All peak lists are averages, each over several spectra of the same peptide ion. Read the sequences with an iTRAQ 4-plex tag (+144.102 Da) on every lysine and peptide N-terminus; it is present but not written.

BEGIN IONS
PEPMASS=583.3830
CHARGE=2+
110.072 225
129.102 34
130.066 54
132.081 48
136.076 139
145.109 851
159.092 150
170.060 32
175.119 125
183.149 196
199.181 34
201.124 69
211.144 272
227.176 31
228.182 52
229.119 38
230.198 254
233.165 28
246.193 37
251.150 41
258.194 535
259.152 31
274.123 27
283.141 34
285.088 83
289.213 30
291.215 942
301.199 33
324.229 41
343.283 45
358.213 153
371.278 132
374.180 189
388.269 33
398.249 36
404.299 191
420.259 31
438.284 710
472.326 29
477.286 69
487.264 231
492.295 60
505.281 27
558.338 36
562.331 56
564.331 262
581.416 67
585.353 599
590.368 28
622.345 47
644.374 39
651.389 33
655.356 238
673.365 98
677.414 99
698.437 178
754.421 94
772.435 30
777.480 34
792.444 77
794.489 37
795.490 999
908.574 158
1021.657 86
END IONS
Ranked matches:
1. LLPLFFK: firm
Mods: only the fixed ones | Formula: C55[13C]6H96N10[15N]2O10 | Calculated mass: 1164.7514 Da
Fragment annotation:
tag ion 145.109
internal-LP-CO 183.149
internal-LP 211.144
a1 230.198
b1 258.194
y1 291.215
internal-LPL 324.229
a2 343.283
internal-PLF 358.213
b2 371.278
y5++ 398.249
y2 438.284
internal-PLFF 505.281
b4 581.416
y3 585.353
y4 698.437
y5 795.490
y6 908.574

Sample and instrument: Organism of origin: Plasmodium falciparum. Method used for fragmentation: HCD.